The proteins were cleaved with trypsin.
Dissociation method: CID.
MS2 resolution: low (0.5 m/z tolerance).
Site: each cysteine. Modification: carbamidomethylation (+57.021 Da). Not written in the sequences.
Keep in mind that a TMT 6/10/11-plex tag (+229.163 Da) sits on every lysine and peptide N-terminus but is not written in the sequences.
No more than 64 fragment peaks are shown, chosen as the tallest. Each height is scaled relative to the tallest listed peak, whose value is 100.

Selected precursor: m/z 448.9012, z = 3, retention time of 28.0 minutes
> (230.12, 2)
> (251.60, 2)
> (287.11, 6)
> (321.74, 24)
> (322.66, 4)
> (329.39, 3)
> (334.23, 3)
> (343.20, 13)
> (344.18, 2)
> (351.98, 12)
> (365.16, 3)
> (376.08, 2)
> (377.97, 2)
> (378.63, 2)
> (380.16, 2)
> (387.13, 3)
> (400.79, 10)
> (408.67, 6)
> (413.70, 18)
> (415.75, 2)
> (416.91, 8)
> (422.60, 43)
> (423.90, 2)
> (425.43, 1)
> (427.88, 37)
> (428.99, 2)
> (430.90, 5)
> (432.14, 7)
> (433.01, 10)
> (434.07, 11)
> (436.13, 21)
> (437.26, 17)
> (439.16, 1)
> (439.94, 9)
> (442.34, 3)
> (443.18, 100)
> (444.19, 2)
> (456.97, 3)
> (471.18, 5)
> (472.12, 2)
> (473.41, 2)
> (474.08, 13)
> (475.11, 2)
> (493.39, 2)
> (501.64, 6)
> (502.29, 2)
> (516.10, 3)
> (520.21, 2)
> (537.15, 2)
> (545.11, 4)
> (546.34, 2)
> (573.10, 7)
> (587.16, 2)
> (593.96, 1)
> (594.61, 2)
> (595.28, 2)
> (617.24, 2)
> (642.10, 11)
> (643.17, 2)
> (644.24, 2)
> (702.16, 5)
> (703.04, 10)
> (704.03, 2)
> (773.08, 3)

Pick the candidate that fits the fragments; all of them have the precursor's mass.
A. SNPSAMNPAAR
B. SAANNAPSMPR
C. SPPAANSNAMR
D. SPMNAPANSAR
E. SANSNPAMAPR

Which one? E, SANSNPAMAPR. The b and y ion matches total 1 for A, 5 for B, 0 for C, 3 for D and 9 for E.

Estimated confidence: firm, 99%
Peaks accounted for: 443.18 p-H2O+++ | 422.60 y8++ | 321.74 y6++ | 436.13 b7++ | 343.20 y3 or b5-H2O++ | 474.08 y4 | 351.98 b5++ | 642.10 y6 | 703.04 b5 | 400.79 b6++ | 545.11 y5 | 643.17 y6 isotope | 475.11 y4 isotope | 704.03 b5 isotope | 378.63 y7++